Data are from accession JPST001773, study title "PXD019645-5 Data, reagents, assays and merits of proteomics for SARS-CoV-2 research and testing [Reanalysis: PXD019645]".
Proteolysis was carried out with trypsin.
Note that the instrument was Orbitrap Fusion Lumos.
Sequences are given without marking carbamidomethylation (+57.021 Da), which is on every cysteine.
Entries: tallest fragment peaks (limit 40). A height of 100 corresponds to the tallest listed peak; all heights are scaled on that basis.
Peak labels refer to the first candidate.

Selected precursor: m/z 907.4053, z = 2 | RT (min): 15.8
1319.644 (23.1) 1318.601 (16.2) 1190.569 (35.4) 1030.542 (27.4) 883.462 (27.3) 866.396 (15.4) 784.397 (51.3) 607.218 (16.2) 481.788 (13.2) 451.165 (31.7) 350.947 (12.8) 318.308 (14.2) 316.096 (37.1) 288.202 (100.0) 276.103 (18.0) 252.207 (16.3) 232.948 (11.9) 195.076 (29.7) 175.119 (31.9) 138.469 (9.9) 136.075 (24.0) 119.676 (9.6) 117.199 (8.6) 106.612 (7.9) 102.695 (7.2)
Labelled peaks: 175.119: y1 +R; 288.202: y2 +L; 784.397: y6; 883.462: y7 +V; 1030.542: y8 +F; 1190.569: y9 +C; 1318.601: y10 +Q; 276.103: b2 +QM(+15.99); 316.096: b3-NH3; 607.218: b5-NH3; 136.075: imm. Y
Best match: QM(+15.99)GYQCFVSFFDLR
ID confidence: firm, 99%
Elemental formula: C82H116N20O23S2
Mass error: -0.2 ppm
Bond coverage: 8 of 13
Precursor neutral mass: 1812.796 Da
Order taken from the database: Q1-M2, G3-Y4, S9-D12